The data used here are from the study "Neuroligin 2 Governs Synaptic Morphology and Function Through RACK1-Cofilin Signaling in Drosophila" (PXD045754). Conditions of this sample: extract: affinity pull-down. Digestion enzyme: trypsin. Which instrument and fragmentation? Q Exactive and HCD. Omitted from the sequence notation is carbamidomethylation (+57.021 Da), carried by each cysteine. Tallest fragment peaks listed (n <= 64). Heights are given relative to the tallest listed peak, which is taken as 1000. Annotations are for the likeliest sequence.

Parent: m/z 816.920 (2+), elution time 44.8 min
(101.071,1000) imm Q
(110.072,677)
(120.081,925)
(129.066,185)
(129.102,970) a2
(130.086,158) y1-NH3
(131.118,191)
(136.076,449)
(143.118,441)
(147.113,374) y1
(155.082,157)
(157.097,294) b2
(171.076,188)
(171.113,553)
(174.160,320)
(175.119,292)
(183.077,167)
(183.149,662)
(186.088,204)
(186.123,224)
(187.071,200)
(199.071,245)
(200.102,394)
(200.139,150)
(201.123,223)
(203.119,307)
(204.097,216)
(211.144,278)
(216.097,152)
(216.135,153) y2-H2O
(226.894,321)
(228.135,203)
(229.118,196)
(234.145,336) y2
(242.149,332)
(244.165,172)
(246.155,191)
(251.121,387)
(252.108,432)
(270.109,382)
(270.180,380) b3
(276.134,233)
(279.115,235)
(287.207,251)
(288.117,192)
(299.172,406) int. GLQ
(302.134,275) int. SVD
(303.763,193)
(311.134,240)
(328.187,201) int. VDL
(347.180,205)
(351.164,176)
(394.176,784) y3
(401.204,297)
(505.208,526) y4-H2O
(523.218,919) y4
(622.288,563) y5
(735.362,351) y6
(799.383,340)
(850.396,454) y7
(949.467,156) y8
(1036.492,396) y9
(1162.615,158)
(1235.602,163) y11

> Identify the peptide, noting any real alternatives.
VGLQAQSVDLVECSK
P(correct): 99%